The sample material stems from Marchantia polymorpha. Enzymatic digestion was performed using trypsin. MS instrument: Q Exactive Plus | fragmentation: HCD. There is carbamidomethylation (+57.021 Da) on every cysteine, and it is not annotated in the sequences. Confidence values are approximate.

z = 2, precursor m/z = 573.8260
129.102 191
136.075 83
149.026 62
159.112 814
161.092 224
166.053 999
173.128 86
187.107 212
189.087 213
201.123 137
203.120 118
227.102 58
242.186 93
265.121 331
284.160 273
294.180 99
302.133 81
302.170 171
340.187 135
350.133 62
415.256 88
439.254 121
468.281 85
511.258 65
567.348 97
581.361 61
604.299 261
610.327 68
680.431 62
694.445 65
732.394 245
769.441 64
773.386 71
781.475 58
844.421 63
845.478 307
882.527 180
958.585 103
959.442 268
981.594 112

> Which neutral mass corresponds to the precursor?
The calculation (m/z − 1.00728) × 2 returns 1145.637 Da.

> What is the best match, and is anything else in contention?
TSILKPEIVM[Oxidation] (0.99)

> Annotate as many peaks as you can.
y1 at 166.053 | y2 at 265.121 | y7 at 845.478 | b3-H2O at 284.160 | y5 at 604.299 | y6 at 732.394 | a2 at 161.092 | b2 at 189.087 | b8 at 882.527 | b3 at 302.170 | y2-CH4SO at 201.123 | int PEI at 340.187 | int PEIV at 439.254 | b9 at 981.594 | int LK at 242.186 | b4 at 415.256 | int LKPE at 468.281 | b7 at 769.441 | int PE at 227.102 | y7-CH4SO at 781.475

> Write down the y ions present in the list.
y1, y2, y5, y6 and y7.

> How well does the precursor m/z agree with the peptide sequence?
The m/z calculates to 573.8256, so the error is +0.7 ppm.